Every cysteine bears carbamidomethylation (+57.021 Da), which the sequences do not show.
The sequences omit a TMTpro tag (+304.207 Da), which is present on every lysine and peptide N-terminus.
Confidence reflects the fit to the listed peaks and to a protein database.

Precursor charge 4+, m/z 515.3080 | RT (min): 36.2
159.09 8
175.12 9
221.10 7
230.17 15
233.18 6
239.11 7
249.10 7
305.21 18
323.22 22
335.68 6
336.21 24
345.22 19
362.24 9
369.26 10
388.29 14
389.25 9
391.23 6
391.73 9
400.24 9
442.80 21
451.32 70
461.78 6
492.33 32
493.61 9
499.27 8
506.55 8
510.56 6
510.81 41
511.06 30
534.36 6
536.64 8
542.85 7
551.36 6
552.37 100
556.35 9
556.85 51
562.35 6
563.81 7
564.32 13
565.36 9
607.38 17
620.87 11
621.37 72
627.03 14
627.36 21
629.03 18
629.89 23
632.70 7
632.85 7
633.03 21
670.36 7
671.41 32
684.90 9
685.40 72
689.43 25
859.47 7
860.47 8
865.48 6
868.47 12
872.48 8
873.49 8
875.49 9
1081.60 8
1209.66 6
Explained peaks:
  451.32 y1
  552.37 y2
  689.43 y3
  345.22 y3(2+)
  369.26 b1(2+)
  442.80 b2(2+)
  492.33 b3(2+)
  556.85 b4(2+)
  621.37 b5(2+)
  685.40 b6(2+)
  536.64 b8(3+)
  534.36 y2-H2O
  336.21 y3-H2O(2+)
  400.24 y4-H2O(2+)
  510.81 precursor-H2O(4+)
  511.06 precursor-NH3(4+)
  221.10 int. HT-H2O
  239.11 int. HT
  305.21 cleaved tag
First choice: KFVEEQHTK
Est. probability: 0.99
Chemical formula: C75[13C]21H155N17[15N]6O25; Monoisotopic mass: 2057.2091 Da; Precursor error: -3.0 ppm; Bond coverage: 8 of 8; Protein match: Synapse-associated protein 1 (SYAP1, Q96A49); Species: Homo sapiens; Precursor neutral mass: 2057.203 Da; Residues the ladder does not order: none

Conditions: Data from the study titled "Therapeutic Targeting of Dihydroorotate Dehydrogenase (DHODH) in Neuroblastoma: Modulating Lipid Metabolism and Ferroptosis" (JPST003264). The sample derives from Homo sapiens. enzyme=trypsin. Note that the data were acquired on Orbitrap Fusion Lumos with HCD fragmentation.